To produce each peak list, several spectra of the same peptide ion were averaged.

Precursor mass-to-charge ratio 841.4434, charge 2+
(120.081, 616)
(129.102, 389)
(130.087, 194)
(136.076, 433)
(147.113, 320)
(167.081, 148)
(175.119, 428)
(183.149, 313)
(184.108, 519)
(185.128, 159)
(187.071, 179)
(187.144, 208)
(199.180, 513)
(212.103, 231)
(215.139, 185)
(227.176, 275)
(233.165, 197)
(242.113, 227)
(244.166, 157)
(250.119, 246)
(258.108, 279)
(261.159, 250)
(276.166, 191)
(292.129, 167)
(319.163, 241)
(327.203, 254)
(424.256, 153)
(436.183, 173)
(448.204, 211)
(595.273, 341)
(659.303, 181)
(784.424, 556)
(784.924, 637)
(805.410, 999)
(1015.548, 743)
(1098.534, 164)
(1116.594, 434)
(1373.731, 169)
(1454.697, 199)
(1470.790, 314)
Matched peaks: 147.113 is y1 | 319.163 is y3 | 448.204 is y4 | 595.273 is y5 | 805.410 is y7 | 1015.548 is y9 | 1116.594 is y10 | 1373.731 is y13 | 1470.790 is y14 | 784.424 is y15 2+ | 212.103 is b2 | 129.102 is y1-H2O | 130.087 is y1-NH3 | 292.129 is b3-NH3 | 436.183 is b5-NH3 | 184.108 is a2 | 187.071 is int(EG) | 187.144 is int(IT-CO) | 215.139 is int(IT) | 233.165 is int(LF-CO) | 242.113 is int(PSG) | 261.159 is int(LF) | 659.303 is int(PLFEGD) | 120.081 is imm(F) | 784.924 is y15 2+ isotope
First choice: NPPSGITPLPLFEGDK
Confidence: confident
Not ruled out: -
Modified residues: none; Formula: C77H120N18O24; Theoretical neutral mass: 1680.8723 Da; Source protein: Uncharacterized serine protease YdgD (ydgD, P76176); Location: 153-168; Order taken from the database: S4-I6, P8-L9, P10-L11, G14-D15

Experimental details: Species of origin: Escherichia coli. Precursors were fragmented using HCD.